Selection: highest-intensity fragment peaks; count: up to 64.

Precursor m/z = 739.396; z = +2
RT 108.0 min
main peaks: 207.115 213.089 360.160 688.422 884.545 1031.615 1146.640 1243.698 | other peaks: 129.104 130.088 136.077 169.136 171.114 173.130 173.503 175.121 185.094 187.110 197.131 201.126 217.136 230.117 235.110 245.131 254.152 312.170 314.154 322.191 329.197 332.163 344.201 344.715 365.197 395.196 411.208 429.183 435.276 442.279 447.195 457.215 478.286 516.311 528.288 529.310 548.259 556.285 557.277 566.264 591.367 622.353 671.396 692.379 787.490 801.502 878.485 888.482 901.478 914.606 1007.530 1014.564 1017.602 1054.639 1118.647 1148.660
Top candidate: SFPDFPVPGVLFR (confidence 0.99)
Elemental formula: C73H104N16O17 | Theoretical neutral mass: 1476.7765 Da | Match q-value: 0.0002 | Measured neutral mass: 1476.777 Da | Order not shown by the fragments: S1-F2, G9-V10
Peak identities: {"169.136": "internal PV-CO", "175.121": "y1", "185.094": "internal PD-CO", "197.131": "internal PV", "207.115": "a2", "213.089": "internal PD", "217.136": "internal FP-CO", "235.110": "b2", "245.131": "internal FP", "254.152": "internal VPG", "314.154": "b3-H2O", "322.191": "y2", "332.163": "b3", "344.201": "internal FPV", "344.715": "y6^2+", "360.160": "internal FPD", "429.183": "b4-H2O", "435.276": "y3", "447.195": "b4", "457.215": "internal PDFP", "516.311": "y9^2+", "556.285": "internal PDFPV", "591.367": "y5", "622.353": "y11^2+", "671.396": "y6-NH3", "688.422": "y6", "787.490": "y7", "884.545": "y8", "1031.615": "y9", "1146.640": "y10", "1243.698": "y11"}

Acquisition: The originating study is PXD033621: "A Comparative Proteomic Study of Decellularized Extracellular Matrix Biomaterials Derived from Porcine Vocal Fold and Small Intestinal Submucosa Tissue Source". In terms of species, the sample is from Sus scrofa. The digestion used trypsin. MS/MS acquired on Orbitrap Fusion.